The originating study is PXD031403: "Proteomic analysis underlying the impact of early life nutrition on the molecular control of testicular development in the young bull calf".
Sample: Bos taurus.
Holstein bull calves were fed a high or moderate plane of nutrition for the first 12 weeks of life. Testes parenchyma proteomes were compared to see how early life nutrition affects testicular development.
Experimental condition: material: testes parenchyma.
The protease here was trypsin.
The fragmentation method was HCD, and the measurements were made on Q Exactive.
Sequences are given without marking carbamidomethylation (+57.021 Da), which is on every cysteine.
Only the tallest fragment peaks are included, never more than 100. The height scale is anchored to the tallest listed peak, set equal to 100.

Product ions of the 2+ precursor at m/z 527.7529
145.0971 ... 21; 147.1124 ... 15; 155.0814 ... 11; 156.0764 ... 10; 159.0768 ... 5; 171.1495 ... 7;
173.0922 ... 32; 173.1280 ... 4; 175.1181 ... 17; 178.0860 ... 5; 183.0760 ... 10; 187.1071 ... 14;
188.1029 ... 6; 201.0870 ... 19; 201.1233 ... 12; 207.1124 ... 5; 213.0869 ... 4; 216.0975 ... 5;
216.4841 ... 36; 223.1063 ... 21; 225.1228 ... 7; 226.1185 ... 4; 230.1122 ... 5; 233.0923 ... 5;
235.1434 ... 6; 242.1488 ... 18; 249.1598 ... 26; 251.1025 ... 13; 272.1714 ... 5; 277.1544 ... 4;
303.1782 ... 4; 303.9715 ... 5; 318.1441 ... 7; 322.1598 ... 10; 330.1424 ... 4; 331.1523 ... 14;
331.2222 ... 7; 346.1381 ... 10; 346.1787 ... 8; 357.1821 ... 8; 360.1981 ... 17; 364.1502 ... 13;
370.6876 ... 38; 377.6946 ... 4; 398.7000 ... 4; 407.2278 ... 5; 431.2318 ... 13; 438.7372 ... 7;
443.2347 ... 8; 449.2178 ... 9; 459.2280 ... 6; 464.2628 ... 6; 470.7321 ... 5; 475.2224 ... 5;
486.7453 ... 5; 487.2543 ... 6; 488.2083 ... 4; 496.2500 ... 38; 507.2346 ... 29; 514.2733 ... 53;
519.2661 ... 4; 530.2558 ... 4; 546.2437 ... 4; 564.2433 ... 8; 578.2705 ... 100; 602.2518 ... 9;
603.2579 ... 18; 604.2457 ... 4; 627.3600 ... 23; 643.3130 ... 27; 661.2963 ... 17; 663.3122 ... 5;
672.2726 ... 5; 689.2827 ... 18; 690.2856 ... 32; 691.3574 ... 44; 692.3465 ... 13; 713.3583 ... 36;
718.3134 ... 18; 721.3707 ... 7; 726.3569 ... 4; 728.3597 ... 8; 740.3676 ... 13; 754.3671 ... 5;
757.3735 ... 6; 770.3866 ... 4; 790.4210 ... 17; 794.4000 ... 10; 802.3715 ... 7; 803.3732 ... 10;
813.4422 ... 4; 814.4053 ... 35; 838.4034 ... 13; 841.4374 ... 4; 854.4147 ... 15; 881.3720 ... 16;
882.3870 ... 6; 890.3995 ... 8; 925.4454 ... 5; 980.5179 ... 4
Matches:
  EAYIAM[+15.9949]GQR [confident]
Elemental formula: C44H71N13O15S; Error: -0.1 ppm; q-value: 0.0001; Organism: Bos taurus; Observed mass: 1053.491 Da; Order taken from the database: none
Peaks accounted for: a2 173.09, y1 175.12, b2-18 183.08, b2 201.09, y2 303.18, b3-18 346.14, y6^2+ 346.18, y3 360.20, b3 364.15, y4-64 443.23, b4-18 459.23, y4 507.23, y5-64 514.27, b5-18 530.26, y5 578.27, y6-64 627.36, y6 691.36, y7-64 790.42, y7 854.41, y8 925.45
Probably co-isolated: YSLSGGGTSSH (2+, m/z 526.74): y1 156.08, b2 251.10, y3 330.14, y5 488.21, y7 602.25, y8 689.28, y9 802.37